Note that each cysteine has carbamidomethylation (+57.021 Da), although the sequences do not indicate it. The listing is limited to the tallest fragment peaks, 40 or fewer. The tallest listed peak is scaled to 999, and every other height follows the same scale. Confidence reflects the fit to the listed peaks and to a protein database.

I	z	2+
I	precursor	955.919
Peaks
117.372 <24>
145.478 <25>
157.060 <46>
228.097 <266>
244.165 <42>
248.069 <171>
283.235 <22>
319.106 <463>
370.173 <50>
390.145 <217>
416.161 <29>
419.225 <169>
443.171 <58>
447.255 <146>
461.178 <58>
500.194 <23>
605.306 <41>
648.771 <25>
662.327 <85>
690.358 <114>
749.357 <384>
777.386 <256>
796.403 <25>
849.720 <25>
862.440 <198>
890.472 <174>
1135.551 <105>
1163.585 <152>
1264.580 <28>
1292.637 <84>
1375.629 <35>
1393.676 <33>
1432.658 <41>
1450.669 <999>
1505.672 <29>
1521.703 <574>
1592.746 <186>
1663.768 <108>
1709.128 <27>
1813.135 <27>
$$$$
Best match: SCAAAGT(fo)ECLISGWGNTK
Match confidence: high
Mods: formylation on T7
Chemical formula: C78H123N23O29S2
Share of listed intensity explained: 71%
Cleavages seen: 11 of 17
Source protein: Trypsin (P00761)
Species: Sus scrofa
Stretches of unproven order: S1-C2, G6-T7, C9-L10, G15-K18
Explained peaks: b2 at 248.07, b3 at 319.11, b4 at 390.15, y4 at 419.23, b5-H2O at 443.17, b5 at 461.18, b6-H2O at 500.19, y5 at 605.31, y6 at 662.33, y7 at 749.36, y8 at 862.44, y10 at 1135.55, y11 at 1264.58, y12-H2O at 1375.63, y13-H2O at 1432.66, y13 at 1450.67, y14 at 1521.70, y15 at 1592.75, y16 at 1663.77

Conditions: Biological source: Homo sapiens. Experimental condition: strain: Jurkat T cells with Raji B cells; material: cell lysate; extract: Strep-Tactin affinity purification of PD-1 complexes. Protein cleavage by trypsin. What were the spectra measured on? Orbitrap Fusion Lumos. Fragment peaks have been charge-reduced to 1+ wherever their charge could be determined.